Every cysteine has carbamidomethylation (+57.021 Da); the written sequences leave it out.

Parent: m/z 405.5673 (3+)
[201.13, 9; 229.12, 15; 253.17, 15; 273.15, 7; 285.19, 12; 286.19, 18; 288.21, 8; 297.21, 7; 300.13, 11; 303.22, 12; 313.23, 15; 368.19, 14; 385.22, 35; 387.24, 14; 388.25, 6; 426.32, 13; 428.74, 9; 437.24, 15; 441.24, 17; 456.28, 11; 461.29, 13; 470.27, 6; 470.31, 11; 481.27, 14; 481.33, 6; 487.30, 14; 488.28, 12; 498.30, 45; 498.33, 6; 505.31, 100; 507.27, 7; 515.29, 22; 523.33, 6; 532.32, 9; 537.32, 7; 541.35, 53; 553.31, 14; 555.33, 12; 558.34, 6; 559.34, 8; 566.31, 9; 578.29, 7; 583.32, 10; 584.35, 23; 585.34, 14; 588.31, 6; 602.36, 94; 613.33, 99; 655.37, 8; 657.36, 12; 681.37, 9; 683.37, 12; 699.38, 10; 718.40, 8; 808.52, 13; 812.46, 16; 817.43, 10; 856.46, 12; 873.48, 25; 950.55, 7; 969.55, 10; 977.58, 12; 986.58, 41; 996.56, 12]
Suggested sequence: DLLRDPTTKR - very high, 99%
Calculated monoisotopic mass: 1213.6779 Da
Share of listed intensity explained: 58%
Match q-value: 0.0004
What each peak is: {"b2": 229.12, "y2-17": 286.19, "y2": 303.22, "int LRD": 385.22, "y3-17": 387.24, "y7-17(2+)": 428.74, "y7(2+)": 437.24, "a4": 470.31, "b4-17": 481.27, "y4-18": 487.30, "y4-17": 488.28, "b4": 498.30, "y4": 505.31, "y5-18": 584.35, "y5-17": 585.34, "y5": 602.36, "b5": 613.33, "y6-18": 699.38, "y7-17": 856.46, "y7": 873.48, "y8-17": 969.55, "y8": 986.58}

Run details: The digest was prepared with trypsin. The mass spectrometer used for acquisition was timsTOF Pro.